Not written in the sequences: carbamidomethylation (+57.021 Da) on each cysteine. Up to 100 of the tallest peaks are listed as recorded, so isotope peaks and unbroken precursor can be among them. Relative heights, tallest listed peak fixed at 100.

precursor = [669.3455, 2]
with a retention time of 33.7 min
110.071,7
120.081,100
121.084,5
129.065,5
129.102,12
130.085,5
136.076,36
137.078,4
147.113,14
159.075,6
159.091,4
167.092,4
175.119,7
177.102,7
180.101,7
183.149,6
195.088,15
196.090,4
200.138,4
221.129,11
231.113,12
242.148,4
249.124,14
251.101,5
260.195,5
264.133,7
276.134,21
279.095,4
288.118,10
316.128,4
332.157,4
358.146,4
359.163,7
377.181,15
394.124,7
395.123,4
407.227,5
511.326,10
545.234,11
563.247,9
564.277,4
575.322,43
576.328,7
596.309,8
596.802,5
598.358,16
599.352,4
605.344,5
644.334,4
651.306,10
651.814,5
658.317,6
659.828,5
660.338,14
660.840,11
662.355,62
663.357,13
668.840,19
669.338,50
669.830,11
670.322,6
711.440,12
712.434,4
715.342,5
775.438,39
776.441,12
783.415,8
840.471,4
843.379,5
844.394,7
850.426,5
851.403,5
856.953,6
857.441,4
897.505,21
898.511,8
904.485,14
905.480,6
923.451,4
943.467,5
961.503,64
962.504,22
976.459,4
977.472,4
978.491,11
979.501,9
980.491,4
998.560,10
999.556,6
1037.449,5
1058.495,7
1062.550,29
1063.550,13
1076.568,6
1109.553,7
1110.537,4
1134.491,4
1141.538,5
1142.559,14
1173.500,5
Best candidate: GAFTGEISPAM(ox)IK 0.99
Mods: oxidation on M11; Elemental formula: C59H96N14O19S; Precursor mass error: +5.0 ppm; Backbone bonds with an ion: 10 of 12; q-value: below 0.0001; Neutral mass: 1336.676 Da; Residues the ladder does not order: G1-A2, P9-A10
Assigned peaks:
* 147.113 = y1
* 260.195 = y2
* 407.227 = y3
* 575.322 = y5
* 662.355 = y6
* 775.438 = y7
* 904.485 = y8
* 961.503 = y9
* 1062.550 = y10
* 129.065 = b2
* 276.134 = b3
* 377.181 = b4
* 563.247 = b6
* 129.102 = y1-H2O
* 130.085 = y1-NH3
* 511.326 = y5-CH4SO
* 598.358 = y6-CH4SO
* 711.440 = y7-CH4SO
* 897.505 = y9-CH4SO
* 596.309 = y11-H2O^2+
* 596.802 = y11-NH3^2+
* 545.234 = b6-H2O
* 658.317 = b7-H2O
* 660.338 = precursor-H2O^2+
* 669.338 = precursor^2+
* 159.075 = int TG
* 221.129 = int FT-CO
* 231.113 = int FT-H2O
* 249.124 = int FT
* 288.118 = int TGE
* 120.081 = imm. F
* 121.084 = imm. F M+1
* 576.328 = y5 M+1
* 660.840 = precursor-H2O^2+ M+1
* 663.357 = y6 M+1
* 776.441 = y7 M+1
* 898.511 = y9-CH4SO M+1
* 962.504 = y9 M+1
* 1063.550 = y10 M+1

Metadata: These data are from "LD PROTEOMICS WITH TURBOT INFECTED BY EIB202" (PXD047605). The biological material was derived from Scophthalmus maximus. Proteins were digested with trypsin. Spectra were acquired by HCD fragmentation; the instrument was Q Exactive HF.